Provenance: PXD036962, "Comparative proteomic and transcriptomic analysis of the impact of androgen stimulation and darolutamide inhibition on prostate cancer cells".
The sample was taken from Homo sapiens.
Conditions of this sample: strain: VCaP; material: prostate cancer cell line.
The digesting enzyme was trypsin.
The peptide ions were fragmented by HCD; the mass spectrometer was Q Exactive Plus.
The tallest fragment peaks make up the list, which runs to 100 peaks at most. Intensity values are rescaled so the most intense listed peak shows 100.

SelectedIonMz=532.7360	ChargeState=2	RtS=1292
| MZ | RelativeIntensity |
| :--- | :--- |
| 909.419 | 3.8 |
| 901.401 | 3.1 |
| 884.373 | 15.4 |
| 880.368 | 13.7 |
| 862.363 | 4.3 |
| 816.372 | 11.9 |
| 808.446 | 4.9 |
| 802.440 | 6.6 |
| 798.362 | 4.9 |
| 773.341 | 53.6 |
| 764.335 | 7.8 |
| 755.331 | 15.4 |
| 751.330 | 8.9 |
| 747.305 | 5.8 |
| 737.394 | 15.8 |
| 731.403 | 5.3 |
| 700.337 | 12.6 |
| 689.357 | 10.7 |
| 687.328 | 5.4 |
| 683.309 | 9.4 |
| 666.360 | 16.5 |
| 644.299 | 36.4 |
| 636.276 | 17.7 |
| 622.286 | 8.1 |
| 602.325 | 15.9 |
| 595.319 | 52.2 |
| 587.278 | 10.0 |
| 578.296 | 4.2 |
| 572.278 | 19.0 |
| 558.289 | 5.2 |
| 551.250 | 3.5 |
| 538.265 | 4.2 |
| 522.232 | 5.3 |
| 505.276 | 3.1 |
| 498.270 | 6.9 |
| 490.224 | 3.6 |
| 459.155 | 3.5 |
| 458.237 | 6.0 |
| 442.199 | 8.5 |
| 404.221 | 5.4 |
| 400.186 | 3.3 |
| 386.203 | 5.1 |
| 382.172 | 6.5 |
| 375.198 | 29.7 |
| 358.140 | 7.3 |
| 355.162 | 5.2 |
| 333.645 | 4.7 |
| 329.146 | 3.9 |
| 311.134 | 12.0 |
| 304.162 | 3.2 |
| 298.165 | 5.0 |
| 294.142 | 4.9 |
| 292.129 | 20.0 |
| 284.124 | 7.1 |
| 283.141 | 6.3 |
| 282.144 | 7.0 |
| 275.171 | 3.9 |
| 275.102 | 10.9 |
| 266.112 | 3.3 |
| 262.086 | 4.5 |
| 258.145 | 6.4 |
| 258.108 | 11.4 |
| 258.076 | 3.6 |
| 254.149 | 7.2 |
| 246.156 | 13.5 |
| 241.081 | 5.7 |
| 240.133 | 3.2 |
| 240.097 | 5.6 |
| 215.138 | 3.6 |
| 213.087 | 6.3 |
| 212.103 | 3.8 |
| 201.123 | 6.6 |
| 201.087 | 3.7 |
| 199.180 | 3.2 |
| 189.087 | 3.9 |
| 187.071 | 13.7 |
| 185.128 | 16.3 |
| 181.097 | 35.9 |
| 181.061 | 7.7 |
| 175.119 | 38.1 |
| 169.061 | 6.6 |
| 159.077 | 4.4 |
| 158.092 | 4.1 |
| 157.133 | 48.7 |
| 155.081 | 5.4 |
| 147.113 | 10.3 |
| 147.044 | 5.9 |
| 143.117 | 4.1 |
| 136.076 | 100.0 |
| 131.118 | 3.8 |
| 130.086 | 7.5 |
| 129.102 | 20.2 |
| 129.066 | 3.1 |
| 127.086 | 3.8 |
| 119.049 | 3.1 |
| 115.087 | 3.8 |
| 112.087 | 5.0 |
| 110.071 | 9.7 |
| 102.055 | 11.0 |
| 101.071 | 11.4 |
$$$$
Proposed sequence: YQEGPDAER
Assignment confidence: almost certain, 99%
Close rivals: none found
Modified residues: none; Molecular formula: C44H65N13O18; Theoretical neutral mass: 1063.4571 Da; Precursor error: +0.4 ppm; Cleavages seen: 8 of 8; From protein: G-protein-signaling modulator 1 (GPSM1, Q86YR5); Precursor neutral mass: 1063.457 Da
Annotated peaks:
m/z 101.071: Q immonium
m/z 102.055: E immonium
m/z 112.087: R-NH3 immonium
m/z 136.076: Y immonium
m/z 158.092: y1-NH3
m/z 175.119: y1
m/z 266.112: internal-EGP-H2O
m/z 275.102: b2-NH3
m/z 284.124: internal-EGP
m/z 292.129: b2
m/z 294.142: y5²⁺
m/z 304.162: y2
m/z 375.198: y3
m/z 442.199: y8-H2O²⁺
m/z 490.224: y4
m/z 587.278: y5
m/z 644.299: y6
m/z 755.331: y7-H2O
m/z 773.341: y7
m/z 884.373: y8-NH3
m/z 901.401: y8